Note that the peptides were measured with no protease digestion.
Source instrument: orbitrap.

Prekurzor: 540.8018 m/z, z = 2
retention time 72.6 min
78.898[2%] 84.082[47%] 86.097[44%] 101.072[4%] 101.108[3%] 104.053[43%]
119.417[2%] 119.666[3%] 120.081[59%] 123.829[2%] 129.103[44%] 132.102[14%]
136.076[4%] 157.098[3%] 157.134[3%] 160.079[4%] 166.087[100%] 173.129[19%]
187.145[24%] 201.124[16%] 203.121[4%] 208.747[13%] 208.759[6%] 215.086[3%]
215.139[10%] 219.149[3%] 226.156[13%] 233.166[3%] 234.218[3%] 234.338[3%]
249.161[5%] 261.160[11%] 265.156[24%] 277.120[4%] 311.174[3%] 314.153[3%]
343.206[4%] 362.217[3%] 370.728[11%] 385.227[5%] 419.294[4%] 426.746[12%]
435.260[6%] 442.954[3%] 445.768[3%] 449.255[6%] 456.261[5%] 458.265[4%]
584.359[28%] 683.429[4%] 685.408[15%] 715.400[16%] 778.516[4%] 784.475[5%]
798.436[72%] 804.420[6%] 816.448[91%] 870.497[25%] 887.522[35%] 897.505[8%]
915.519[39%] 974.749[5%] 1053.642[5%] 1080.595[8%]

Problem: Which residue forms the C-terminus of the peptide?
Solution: F, phenylalanine.

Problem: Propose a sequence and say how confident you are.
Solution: KPKMVMTVF
ID confidence: near certain

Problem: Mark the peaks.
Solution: immonium K-NH3 = 84.082, a1 = 101.108, immonium M = 104.053, immonium F = 120.081, y1 = 166.087, internal TV-CO = 173.129, internal TV = 201.124, b2 = 226.156, y2 = 265.156, b8-H2O(2+) = 449.255, b8(2+) = 458.265, b5 = 584.359, b6 = 715.400, b7-H2O = 798.436, b7 = 816.448, a8 = 887.522, b8-H2O = 897.505, b8 = 915.519, prec = 1080.595

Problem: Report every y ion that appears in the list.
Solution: y1 and y2.

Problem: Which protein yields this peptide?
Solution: Plastin-1 (PLS1, Q14651), residues 609 to 617 (other genes whose proteins hold it: 1).